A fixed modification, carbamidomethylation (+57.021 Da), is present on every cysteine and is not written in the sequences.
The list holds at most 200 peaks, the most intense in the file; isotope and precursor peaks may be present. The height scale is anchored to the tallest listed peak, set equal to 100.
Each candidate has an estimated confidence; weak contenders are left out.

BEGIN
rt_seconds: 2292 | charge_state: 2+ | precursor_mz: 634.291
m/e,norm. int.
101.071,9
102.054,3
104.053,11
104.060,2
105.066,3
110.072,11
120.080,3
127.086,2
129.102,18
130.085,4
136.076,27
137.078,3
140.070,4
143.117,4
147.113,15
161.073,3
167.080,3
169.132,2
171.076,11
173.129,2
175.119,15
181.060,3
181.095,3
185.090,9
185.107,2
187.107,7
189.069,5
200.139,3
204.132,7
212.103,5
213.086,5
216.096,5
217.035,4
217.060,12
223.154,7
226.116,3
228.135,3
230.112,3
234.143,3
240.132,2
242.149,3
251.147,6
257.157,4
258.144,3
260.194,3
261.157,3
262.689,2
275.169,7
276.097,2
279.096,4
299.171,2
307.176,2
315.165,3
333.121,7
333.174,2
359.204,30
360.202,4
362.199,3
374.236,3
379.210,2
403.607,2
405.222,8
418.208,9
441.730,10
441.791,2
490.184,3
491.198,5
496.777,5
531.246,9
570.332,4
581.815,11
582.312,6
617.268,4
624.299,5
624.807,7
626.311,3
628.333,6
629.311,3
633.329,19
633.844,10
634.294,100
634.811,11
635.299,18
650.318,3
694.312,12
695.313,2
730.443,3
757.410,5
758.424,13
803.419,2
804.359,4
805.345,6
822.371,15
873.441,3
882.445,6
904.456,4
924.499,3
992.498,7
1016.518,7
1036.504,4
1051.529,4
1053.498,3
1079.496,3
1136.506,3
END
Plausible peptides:
#1 MGSGIQYGDPSR [near certain, 99%]
Monoisotopic mass: 1266.5663 Da; Backbone bonds with an ion: 9 of 11
Fragment ions: 101.071 -> imm. Q, 104.053 -> imm. M, 136.076 -> imm. Y, 137.078 -> imm. Y M+1, 161.073 -> a2, 175.119 -> y1, 189.069 -> b2, 240.132 -> internal SGI-H2O, 258.144 -> internal SGI, 276.097 -> b3, 299.171 -> internal GIQ, 315.165 -> internal GSGI, 333.121 -> b4, 359.204 -> y3, 531.246 -> y5, 694.312 -> y6, 695.313 -> y6 M+1, 804.359 -> y7-H2O, 805.345 -> y7-NH3, 822.371 -> y7, 992.498 -> y9, 1079.496 -> y10, 1136.506 -> y11

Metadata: Proteolysis was carried out with trypsin. Fragmentation: HCD; instrument: Q Exactive HF-X.